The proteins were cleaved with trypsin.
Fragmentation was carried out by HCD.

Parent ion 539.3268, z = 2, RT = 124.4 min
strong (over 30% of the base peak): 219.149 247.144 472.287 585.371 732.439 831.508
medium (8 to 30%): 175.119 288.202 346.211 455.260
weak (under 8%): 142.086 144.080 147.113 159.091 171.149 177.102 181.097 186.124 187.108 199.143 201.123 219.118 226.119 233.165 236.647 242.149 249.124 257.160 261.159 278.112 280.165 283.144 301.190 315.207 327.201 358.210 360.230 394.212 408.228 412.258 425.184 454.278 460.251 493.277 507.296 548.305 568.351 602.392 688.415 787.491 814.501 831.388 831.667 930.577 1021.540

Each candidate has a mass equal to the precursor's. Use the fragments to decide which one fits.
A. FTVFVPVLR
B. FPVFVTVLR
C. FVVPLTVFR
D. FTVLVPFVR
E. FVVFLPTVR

E; FVVFLPTVR. Counting the matched b and y ions gives 4 for A, 3 for B, 6 for C, 3 for D and 10 for E.

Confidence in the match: 0.99
Assigned peaks: {"175.119": "y1", "472.287": "y4", "236.647": "y4^2", "585.371": "y5", "732.439": "y6", "831.508": "y7", "930.577": "y8", "247.144": "b2", "346.211": "b3", "493.277": "b4", "257.160": "y2-NH3", "358.210": "y3-NH3", "454.278": "y4-H2O", "455.260": "y4-NH3", "219.149": "a2", "171.149": "VV-CO internal", "199.143": "VV internal", "201.123": "TV internal", "233.165": "FL-CO internal", "261.159": "FL internal", "360.230": "VFL internal"}